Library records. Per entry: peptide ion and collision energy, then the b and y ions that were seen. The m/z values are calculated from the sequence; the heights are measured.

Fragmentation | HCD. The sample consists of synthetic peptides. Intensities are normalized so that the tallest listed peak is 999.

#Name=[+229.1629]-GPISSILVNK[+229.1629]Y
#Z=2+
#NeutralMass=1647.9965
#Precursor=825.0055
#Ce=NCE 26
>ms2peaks
287.192|220 [b1]; 384.244|40 [b2]; 497.328|170 [b3]
539.339|160 [y2]; 584.361|240 [b4]; 653.382|539 [y3]
671.393|170 [b5]; 681.913|80 [y10++]; 734.469|999 [b10++]
752.450|300 [y4]; 784.477|350 [b6]; 865.534|410 [y5]
897.561|330 [b7]; 978.619|120 [y6]; 996.629|420 [b8]
1065.651|260 [y7]; 1110.672|150 [b9]; 1152.683|290 [y8]
1362.819|250 [y10]

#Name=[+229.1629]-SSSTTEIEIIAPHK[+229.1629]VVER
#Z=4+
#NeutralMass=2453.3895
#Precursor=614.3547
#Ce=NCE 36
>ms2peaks
175.119|170 [y1]; 304.162|20 [y2]; 317.202|20 [b1]
332.877|50 [y6+++]; 365.228|80 [y7+++]; 388.907|30 [y8+++]
404.234|40 [b2]; 426.601|10 [y9+++]; 430.282|50 [y5++]
464.296|10 [y10+++]; 491.266|100 [b3]; 498.811|90 [y6++]
502.298|40 [y4]; 547.338|999 [y7++]; 582.856|669 [y8++]
592.314|220 [b4]; 639.398|769 [y9++]; 684.395|10 [y16+++]
693.362|250 [b5]; 695.940|539 [y10++]; 760.462|599 [y11++]
817.004|180 [y12++]; 822.404|929 [b6]; 881.525|50 [y13++]
935.488|150 [b7]; 996.615|20 [y6]; 1064.531|340 [b8]
1093.668|150 [y7]; 1164.705|70 [y8]; 1177.615|50 [b9]
1277.789|30 [y9]

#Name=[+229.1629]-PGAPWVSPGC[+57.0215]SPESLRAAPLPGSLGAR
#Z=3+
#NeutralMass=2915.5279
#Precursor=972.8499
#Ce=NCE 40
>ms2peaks
175.119|649 [y1]; 246.156|30 [y2]; 303.178|80 [y3]
329.188|60 [y7++]; 384.244|789 [b2]; 416.262|40 [y4]
455.282|999 [b3]; 552.334|110 [b4]; 560.315|60 [y6]
583.344|60 [y12++]; 657.368|410 [y7]; 683.402|200 [y14++]
738.414|430 [b5]; 796.449|100 [y16++]; 837.482|290 [b6]
839.965|50 [y17++]; 867.505|539 [y9]; 924.514|310 [b7]
938.542|230 [y10]; 948.491|60 [y19++]; 954.485|50 [b16++]
997.018|320 [y20++]; 1009.579|330 [y11]; 1025.522|90 [b18++]
1040.534|290 [y21++]; 1090.068|150 [y22++]; 1183.108|80 [y23++]
1231.634|629 [y24++]; 1267.153|70 [y25++]; 1295.663|120 [y26++]
1325.651|70 [b11]; 1371.715|90 [b26++]

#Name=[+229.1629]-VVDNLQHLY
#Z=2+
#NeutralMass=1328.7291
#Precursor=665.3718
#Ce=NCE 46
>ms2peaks
182.081|20 [y1]; 295.165|10 [y2]; 329.239|300 [b1]
428.307|170 [b2]; 432.224|10 [y3]; 543.334|739 [b3]
657.377|999 [b4]; 770.461|250 [b5]; 898.520|100 [b6]